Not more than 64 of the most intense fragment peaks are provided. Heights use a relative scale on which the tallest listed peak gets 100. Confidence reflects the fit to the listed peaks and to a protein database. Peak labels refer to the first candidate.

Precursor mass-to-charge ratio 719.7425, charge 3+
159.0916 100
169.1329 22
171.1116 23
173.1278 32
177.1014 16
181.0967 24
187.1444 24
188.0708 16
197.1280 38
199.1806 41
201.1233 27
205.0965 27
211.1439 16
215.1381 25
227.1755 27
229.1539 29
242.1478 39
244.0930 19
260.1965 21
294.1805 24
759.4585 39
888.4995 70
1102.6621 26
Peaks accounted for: y2 +IK 260.1965, y7 759.4585, y8 +E 888.4995, b3 +AGL 242.1478, y4-NH3++ 229.1539
Potential peptides:
#1 AGLFLTGQVAPTLEGVEITIK [uncertain, 60%]

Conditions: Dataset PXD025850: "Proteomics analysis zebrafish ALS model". In terms of species, the sample is from Danio rerio. Sample details: material: whole larvae; time: 6 days post fertilization. Proteins were digested with trypsin. Mass spectrometer: Q Exactive.